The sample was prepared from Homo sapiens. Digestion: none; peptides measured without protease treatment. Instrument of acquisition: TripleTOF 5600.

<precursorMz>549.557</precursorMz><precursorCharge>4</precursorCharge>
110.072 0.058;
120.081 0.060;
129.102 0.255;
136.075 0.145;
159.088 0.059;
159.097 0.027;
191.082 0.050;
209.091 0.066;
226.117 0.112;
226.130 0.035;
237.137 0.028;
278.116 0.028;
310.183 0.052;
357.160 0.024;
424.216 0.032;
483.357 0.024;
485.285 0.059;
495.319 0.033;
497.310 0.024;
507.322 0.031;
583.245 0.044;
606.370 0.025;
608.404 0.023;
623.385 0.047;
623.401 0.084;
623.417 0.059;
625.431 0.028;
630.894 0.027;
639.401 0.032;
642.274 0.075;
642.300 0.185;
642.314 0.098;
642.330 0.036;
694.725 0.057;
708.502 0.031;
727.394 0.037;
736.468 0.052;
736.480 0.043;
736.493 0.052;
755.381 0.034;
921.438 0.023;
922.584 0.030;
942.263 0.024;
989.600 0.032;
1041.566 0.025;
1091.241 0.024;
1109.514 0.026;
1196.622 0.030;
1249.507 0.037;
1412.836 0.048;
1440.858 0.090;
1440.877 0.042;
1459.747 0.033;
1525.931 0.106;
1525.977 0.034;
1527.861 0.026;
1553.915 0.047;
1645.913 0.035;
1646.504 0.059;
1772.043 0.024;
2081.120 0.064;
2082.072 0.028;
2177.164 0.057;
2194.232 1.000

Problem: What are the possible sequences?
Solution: {"IPRLQKIWKNYLSMNKY": "99%"}

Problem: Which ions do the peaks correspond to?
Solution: y2 +KY 310.183, y3 +N 424.216, y5 +SM 642.300, y6 +L 755.381, y11 1459.747, y16 2082.072, y16^2 1041.566, y16^3 694.725, b5 608.404, b6 +K 736.480, b10^2 639.401, b11 +Y 1440.858, b12 +L 1553.915, b14 +SM 1772.043, b10-17^2 630.894, a6 708.502, a12 1525.931, int PRLQK 623.401, int PRLQKI 736.493, immonium Y 136.075

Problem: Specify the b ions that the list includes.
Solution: b5, b6, b10, b11, b12 and b14.

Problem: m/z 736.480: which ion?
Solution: The peak at m/z 736.480 is assigned to b6, which represents the first 6 residues (IPRLQK), charge 1+.